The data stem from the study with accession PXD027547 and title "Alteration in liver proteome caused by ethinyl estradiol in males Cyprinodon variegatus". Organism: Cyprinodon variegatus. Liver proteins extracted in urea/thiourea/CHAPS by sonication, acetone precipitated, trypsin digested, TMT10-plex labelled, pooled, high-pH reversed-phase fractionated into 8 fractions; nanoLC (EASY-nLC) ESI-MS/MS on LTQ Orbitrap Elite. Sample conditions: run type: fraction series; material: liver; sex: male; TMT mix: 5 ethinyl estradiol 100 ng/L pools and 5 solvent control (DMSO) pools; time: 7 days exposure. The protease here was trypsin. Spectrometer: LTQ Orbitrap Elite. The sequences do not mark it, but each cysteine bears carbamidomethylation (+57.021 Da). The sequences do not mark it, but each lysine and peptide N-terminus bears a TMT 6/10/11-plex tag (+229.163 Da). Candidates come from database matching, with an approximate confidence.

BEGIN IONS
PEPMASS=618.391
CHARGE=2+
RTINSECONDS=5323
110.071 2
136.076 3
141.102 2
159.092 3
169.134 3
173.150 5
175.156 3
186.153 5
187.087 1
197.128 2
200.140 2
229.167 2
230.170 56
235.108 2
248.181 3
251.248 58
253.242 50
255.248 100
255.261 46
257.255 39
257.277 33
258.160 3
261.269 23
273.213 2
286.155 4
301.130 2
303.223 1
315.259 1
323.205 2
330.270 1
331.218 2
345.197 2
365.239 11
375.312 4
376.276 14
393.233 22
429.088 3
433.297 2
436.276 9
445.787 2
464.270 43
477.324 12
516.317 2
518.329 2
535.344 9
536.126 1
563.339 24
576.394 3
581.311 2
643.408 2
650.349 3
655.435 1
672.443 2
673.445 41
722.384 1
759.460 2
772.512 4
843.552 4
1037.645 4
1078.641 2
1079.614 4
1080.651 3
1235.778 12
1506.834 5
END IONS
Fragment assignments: 376.28 [y1 +K], 477.32 [y2 +T], 576.39 [y3 +V], 673.45 [y4 +P], 772.51 [y5 +V], 843.55 [y6 +A], 393.23 [b1 +Y], 464.27 [b2 +A], 563.34 [b3 +V], 759.46 [b5 +PV], 655.44 [y4-18], 365.24 [a1], 436.28 [a2], 535.34 [a3], 1235.78 [precursor], 136.08 [imm Y], 230.17 [whole tag]
Plausible peptides: {"YAVPVTK": "99%"}
Modified residues: only the fixed ones; Calculated monoisotopic mass: 1234.7691 Da; Cleavages seen: 6 of 6; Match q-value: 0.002; Protein match: Myosin Ic, paralog b (A0A3Q2GJI7); Location: 737-743